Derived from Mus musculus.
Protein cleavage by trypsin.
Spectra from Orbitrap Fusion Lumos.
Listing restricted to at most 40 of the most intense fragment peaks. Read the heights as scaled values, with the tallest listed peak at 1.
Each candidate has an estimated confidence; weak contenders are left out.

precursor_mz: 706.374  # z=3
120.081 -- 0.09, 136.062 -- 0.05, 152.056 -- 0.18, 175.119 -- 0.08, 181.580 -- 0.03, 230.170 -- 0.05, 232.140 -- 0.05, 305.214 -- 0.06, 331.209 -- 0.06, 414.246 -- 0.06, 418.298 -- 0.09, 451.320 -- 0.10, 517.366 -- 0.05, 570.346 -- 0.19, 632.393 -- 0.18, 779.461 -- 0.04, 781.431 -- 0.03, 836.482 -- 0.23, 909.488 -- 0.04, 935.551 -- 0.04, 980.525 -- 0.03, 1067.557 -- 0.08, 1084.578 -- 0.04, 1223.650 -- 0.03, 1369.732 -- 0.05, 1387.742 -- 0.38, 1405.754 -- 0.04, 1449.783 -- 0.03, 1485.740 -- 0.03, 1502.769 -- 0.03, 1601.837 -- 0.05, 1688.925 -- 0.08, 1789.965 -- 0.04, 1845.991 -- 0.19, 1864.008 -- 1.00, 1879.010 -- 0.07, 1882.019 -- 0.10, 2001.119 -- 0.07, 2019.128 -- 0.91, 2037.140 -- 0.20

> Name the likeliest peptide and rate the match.
[TMTpro]-LVDFGVSAQLDRT[Phospho]VGR
Reliability: very strong

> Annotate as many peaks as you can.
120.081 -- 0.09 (immonium F), 136.062 -- 0.05 (unassigned), 152.056 -- 0.18 (unassigned), 175.119 -- 0.08 (y1), 181.580 -- 0.03 (unassigned), 230.170 -- 0.05 (unassigned), 232.140 -- 0.05 (y2), 305.214 -- 0.06 (whole tag), 331.209 -- 0.06 (y3), 414.246 -- 0.06 (y4-H3PO4), 418.298 -- 0.09 (b1), 451.320 -- 0.10 (unassigned), 517.366 -- 0.05 (b2), 570.346 -- 0.19 (y5-H3PO4), 632.393 -- 0.18 (b3), 779.461 -- 0.04 (b4), 781.431 -- 0.03 (unassigned), 836.482 -- 0.23 (b5), 909.488 -- 0.04 (unassigned), 935.551 -- 0.04 (b6), 980.525 -- 0.03 (unassigned), 1067.557 -- 0.08 (unassigned), 1084.578 -- 0.04 (y10-H3PO4), 1223.650 -- 0.03 (unassigned), 1369.732 -- 0.05 (unassigned), 1387.742 -- 0.38 (y13-H3PO4), 1405.754 -- 0.04 (unassigned), 1449.783 -- 0.03 (b11), 1485.740 -- 0.03 (unassigned), 1502.769 -- 0.03 (y14-H3PO4), 1601.837 -- 0.05 (y15-H3PO4), 1688.925 -- 0.08 (b13-H3PO4), 1789.965 -- 0.04 (unassigned), 1845.991 -- 0.19 (unassigned), 1864.008 -- 1.00 (unassigned), 1879.010 -- 0.07 (unassigned), 1882.019 -- 0.10 (unassigned), 2001.119 -- 0.07 (unassigned), 2019.128 -- 0.91 (unassigned), 2037.140 -- 0.20 (unassigned)

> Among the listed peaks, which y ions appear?
y1, y2 and y3.

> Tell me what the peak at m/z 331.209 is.
m/z 331.209 is assigned as y3, that is, the last 3 residues (VGR), charge 1+.